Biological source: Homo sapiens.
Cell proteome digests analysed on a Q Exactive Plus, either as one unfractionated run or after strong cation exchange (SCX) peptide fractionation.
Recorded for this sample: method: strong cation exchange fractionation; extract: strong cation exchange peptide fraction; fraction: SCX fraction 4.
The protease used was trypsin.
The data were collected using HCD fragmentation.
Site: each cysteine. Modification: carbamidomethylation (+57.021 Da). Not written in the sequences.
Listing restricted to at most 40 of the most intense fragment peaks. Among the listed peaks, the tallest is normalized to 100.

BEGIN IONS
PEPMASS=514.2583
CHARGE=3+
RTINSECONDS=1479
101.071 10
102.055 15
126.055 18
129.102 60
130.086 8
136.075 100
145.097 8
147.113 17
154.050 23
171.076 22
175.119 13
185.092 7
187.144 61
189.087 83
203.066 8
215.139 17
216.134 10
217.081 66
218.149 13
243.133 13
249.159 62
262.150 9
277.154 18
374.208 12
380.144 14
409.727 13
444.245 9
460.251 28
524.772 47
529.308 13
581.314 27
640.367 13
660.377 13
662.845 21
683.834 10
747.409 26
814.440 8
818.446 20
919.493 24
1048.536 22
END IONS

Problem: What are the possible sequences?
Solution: SEYIETASGNKVSR
How sure: 99%

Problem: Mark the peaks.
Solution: [(102.055, "imm. E"), (136.075, "imm. Y"), (175.119, "y1+"), (189.087, "a2+"), (215.139, "internal IE-CO"), (217.081, "b2+"), (243.133, "internal IE"), (249.159, "internal YI-CO"), (262.150, "y2+"), (277.154, "internal YI"), (374.208, "y7++"), (380.144, "b3+"), (409.727, "y8++"), (460.251, "y9++"), (524.772, "y10++"), (581.314, "y11++"), (660.377, "y6+"), (662.845, "y12++"), (747.409, "y7+"), (818.446, "y8+"), (919.493, "y9+"), (1048.536, "y10+")]

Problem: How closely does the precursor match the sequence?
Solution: The expected m/z is 514.2582, making the error +0.1 ppm.

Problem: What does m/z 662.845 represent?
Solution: That's y12++ at m/z 662.845, in other words the last 12 residues (YIETASGNKVSR), charge 2+.

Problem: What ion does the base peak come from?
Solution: At m/z 136.075 the ion is imm. Y, which denotes the immonium ion of tyrosine.